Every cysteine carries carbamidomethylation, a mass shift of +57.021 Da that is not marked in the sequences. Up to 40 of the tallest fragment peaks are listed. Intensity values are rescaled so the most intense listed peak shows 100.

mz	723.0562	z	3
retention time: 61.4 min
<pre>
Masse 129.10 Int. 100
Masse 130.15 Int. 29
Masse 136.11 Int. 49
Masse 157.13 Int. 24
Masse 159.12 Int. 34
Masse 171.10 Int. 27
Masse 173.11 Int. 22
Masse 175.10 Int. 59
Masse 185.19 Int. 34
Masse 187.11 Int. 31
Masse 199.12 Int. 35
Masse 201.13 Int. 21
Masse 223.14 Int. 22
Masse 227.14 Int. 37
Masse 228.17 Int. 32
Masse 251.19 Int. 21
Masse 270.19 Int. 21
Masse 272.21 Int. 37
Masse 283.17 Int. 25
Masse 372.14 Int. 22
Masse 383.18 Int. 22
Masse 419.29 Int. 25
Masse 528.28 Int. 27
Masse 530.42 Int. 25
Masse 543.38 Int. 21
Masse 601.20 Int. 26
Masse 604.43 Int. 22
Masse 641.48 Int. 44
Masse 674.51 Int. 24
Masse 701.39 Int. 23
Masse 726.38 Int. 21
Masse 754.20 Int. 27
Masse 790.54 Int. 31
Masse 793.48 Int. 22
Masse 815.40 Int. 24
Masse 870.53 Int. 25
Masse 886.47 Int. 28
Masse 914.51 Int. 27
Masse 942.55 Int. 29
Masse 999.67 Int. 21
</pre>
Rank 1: RADAGIGLTSPELATLM[+15.9949]AHVK
Estimated confidence: 0.90
Elemental formula: C93H159N27O30S
Calculated monoisotopic mass: 2166.1467 Da
Precursor mass error: +0.0 ppm
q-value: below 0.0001
Source protein: NAD-specific glutamate dehydrogenase (gdh, A0R1C2)
Position in protein: 1240-1260
Organism: Mycolicibacterium smegmatis
Observed mass: 2166.147 Da
Assigned peaks: 129.10 a1 or y1-H2O; 641.48 b13(2+) or b7; 942.55 b10; 886.47 y8; 601.20 y5; 815.40 y7; 674.51 b20(3+); 604.43 y11-H2O(2+); 383.18 y3; 999.67 y9; 726.38 a8

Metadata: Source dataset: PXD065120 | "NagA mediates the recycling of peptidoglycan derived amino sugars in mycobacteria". In terms of species, the sample is from Mycolicibacterium smegmatis. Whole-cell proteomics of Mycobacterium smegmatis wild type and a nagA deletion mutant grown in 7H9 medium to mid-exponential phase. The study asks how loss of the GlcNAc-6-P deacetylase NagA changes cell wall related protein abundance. Digest: trypsin. For these measurements the instrument was Orbitrap Fusion. The fragment scans are low resolution (about ±0.5 m/z).